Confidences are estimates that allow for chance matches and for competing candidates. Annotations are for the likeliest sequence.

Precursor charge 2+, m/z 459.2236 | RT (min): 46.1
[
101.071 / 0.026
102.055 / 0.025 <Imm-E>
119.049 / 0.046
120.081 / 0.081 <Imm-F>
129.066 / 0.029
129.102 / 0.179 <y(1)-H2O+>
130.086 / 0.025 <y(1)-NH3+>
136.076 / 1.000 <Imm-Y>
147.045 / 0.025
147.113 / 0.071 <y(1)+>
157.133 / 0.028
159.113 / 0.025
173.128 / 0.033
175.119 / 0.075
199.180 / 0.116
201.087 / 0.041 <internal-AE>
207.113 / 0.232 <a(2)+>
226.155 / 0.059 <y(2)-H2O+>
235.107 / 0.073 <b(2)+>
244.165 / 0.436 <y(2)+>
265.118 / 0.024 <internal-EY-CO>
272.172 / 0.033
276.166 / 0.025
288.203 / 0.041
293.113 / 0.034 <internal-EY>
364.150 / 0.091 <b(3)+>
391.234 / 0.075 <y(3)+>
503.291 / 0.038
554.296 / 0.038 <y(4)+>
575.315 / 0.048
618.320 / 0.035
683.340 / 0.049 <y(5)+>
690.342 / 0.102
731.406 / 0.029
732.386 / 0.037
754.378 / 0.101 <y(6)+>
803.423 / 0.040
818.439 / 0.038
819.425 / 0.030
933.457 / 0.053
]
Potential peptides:
1. YAEYFPK - 0.99
PTMs: none | Calculated mass: 916.4331 Da | Error: -0.5 ppm | Explained intensity: 73% | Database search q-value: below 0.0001 | Source protein: Ribonucleoside-diphosphate reductase (nrdA, Q1LIR6) | Position in protein: 257-263 | Taxon: Cupriavidus metallidurans | Observed mass: 916.433 Da | Order not fixed by the main ion series: none

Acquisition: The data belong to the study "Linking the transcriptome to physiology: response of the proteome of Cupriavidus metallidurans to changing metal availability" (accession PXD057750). Origin (species): Cupriavidus metallidurans CH34. Experimental condition: medium: Tris-buffered mineral salt medium with sodium gluconate. Enzymatic digestion was performed using trypsin. The fragmentation method was HCD, and the measurements were made on Orbitrap Exploris 480.